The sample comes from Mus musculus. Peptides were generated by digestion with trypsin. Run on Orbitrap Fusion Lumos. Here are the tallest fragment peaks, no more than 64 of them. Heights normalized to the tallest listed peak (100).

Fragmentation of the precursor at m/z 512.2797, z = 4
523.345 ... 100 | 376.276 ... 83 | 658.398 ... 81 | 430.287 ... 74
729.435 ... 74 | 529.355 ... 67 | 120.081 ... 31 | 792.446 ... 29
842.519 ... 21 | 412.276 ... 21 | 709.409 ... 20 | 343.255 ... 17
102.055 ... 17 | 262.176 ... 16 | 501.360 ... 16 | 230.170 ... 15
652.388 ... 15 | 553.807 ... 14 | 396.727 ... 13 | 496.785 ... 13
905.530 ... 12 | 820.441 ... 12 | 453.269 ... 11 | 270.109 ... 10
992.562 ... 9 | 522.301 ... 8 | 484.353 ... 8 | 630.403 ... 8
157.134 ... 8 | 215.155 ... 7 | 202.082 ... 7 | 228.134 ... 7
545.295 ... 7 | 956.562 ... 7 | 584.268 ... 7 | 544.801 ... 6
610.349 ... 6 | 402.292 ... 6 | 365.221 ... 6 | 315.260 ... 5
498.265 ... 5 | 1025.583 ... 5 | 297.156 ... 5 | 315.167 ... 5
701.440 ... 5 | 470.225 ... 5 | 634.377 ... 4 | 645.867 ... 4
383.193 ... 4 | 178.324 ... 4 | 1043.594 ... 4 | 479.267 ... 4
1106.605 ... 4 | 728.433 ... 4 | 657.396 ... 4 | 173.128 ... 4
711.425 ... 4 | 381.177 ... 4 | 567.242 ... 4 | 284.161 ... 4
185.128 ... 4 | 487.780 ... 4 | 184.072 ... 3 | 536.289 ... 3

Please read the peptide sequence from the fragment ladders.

With m/z 512.2797 and charge 4+, the precursor has a neutral mass of 2045.090 Da.

Here is the y series, read from the C-terminus and starting from water plus a proton (19.018):
y1 376.276: +357.258 = K(+229.16)
y2 523.345: +147.069 = F
y3 652.388: +129.043 = E
y4 709.409: +57.021 = G
From the last y ion to the intact peptide (MH+): 1336.69 = unidentified residues

Here is the b series, read from the N-terminus and starting from a proton (1.007):
b1 343.255: +342.248 = L/I with the terminal +229.16
b2 430.287: +87.032 = S
b3 529.355: +99.068 = V
b4 658.398: +129.043 = E
b5 729.435: +71.037 = A
b6 842.519: +113.084 = L/I
b7 956.562: +114.043 = N
b8 1043.594: +87.032 = S

Across the two ladders, b 1043.594 to the complement of y 709.409: 294.10 = a gap consistent with F + M(+15.99), or M + Y

What the steps support is (+229.16)-LSVEALNS[gap 294.10]GEFK(+229.16); they leave the rest open. Any L could be I.

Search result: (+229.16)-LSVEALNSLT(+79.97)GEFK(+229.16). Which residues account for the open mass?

294.10 Da is LT(+79.97), whose residues add up to 294.098.
Calculated mass 2045.085 Da; observed 2045.090 Da.

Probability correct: 99%
Labelled peaks:
102.055  imm(E)
120.081  imm(F)
157.134  internal AL-CO
184.072  internal NS-H2O
185.128  internal AL
202.082  internal NS
228.134  internal LN
230.170  cleaved tag
262.176  y2²⁺
297.156  internal LNS-H2O
315.167  internal LNS
315.260  a1
343.255  b1
376.276  y1
396.727  y5-H3PO4²⁺
402.292  a2
412.276  b2-H2O
430.287  b2
453.269  y6-H3PO4²⁺
487.780  prec-H3PO4⁴⁺
496.785  y7-H3PO4²⁺
501.360  a3
523.345  y2
529.355  b3
553.807  y8-H3PO4²⁺
610.349  y9-H3PO4²⁺
630.403  a4
634.377  y3-H2O
645.867  y10-H3PO4²⁺
652.388  y3
658.398  b4
701.440  a5
709.409  y4
711.425  b5-H2O
729.435  b5
792.446  y5-H3PO4
842.519  b6
905.530  y6-H3PO4
956.562  b7
992.562  y7-H3PO4
1025.583  b8-H2O
1043.594  b8
1106.605  y8-H3PO4